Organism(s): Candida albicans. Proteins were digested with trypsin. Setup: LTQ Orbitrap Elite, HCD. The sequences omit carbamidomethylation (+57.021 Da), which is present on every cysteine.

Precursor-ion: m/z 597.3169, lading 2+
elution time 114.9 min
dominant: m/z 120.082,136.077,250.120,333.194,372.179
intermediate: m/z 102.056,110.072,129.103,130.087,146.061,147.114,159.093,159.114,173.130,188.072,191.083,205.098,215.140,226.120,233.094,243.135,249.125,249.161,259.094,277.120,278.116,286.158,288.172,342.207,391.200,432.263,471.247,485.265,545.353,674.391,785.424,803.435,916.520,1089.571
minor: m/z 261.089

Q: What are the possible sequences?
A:
* NYLEEIVWK (0.99)

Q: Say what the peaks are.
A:
102.056,imm. E
129.103,y1-H2O
130.087,y1-NH3
136.077,imm. Y
147.114,y1
159.093,imm. W
215.140,internal LE-CO
243.135,internal LE
250.120,a2
259.094,internal EE
261.089,b2-NH3
278.116,b2
286.158,internal VW
333.194,y2
342.207,internal EIV
372.179,internal LEE
391.200,b3
432.263,y3
471.247,internal EEIV
485.265,internal LEEI
545.353,y4
674.391,y5
785.424,y6-H2O
803.435,y6
916.520,y7

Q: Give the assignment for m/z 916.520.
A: m/z: 916.520 | Ion: y7 | Description: the last 7 residues (LEEIVWK), charge 1+

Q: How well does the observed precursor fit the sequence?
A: Expected m/z 597.3137; deviation +5.4 ppm.

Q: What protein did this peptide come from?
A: Copper transport protein CTR1 (CTR1, Q59NP1), residues 112 to 120.